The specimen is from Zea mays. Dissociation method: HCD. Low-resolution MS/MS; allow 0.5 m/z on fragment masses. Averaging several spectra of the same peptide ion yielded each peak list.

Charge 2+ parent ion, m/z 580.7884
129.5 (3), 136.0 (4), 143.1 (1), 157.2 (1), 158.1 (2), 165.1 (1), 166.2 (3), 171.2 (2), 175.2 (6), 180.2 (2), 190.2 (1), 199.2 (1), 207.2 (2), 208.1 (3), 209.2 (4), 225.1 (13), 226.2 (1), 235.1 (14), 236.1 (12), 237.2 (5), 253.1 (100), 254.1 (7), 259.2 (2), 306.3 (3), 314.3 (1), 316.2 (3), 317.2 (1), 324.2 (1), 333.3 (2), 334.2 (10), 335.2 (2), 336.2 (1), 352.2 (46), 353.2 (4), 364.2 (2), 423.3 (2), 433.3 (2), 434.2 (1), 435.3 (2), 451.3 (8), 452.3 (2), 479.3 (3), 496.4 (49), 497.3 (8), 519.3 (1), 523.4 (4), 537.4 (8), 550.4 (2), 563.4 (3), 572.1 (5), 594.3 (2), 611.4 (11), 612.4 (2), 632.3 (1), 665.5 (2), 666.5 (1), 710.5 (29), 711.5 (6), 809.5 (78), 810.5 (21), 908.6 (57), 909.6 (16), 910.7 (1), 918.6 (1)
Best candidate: DHVVVDYGTR (prob. 0.99)
Elemental formula: C50H77N15O17 | Theoretical neutral mass: 1159.5622 Da | Order not shown by the fragments: G8-T9
Ions assigned: 136.0 is imm(Y); 175.2 is y1; 225.1 is a2; 235.1 is b2-18; 253.1 is b2; 306.3 is y5^2+; 316.2 is y3-17; 333.3 is y3; 334.2 is b3-18; 352.2 is b3; 353.2 is b3 isotope; 433.3 is b4-18; 451.3 is b4; 452.3 is b4 isotope; 479.3 is y4-17; 496.4 is y4; 497.3 is y4 isotope; 523.4 is y9^2+; 550.4 is b5; 611.4 is y5; 612.4 is y5 isotope; 665.5 is b6; 666.5 is b6 isotope; 710.5 is y6; 711.5 is y6 isotope; 809.5 is y7; 908.6 is y8; 909.6 is y8 isotope